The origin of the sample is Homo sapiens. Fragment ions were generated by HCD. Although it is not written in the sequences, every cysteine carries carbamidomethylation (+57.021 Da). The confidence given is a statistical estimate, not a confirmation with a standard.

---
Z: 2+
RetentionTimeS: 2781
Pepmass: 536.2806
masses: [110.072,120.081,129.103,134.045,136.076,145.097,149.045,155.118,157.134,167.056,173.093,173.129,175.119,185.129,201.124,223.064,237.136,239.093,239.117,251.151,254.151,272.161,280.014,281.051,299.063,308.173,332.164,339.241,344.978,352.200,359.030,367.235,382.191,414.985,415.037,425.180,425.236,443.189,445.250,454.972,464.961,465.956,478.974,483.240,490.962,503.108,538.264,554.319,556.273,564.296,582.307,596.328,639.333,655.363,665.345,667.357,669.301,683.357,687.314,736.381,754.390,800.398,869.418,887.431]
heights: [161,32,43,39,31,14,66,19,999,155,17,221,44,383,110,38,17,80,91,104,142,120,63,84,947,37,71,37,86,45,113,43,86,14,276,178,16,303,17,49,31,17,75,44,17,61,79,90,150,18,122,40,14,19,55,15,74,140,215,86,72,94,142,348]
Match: ALSLMLHTAD 99%
Error: +3.4 ppm
Share of listed intensity explained: 57%
Protein: Dual specificity calcium/calmodulin-dependent 3',5'-cyclic nucleotide phosphodiesterase 1C (PDE1C, Q14123)
Location: 367-376
Observed mass: 1070.547 Da
Order not fixed by the main ion series: A1-L2, H7-A9
What each peak is: 134.045 = y1, 443.189 = y4, 556.273 = y5, 687.314 = y6, 800.398 = y7, 887.431 = y8, 185.129 = b2, 272.161 = b3, 425.180 = y4-H2O, 538.264 = y5-H2O, 669.301 = y6-H2O, 869.418 = y8-H2O, 254.151 = b3-H2O, 367.235 = b4-H2O, 425.236 = b8-H2O++, 157.134 = a2, 145.097 = int. TA-CO, 173.093 = int. TA, 173.129 = int. LS-CO, 201.124 = int. LS, 251.151 = int. LH, 332.164 = int. SLM, 352.200 = int. LHT, 382.191 = int. MLH, 445.250 = int. LSLM, 483.240 = int. MLHT, 110.072 = H immonium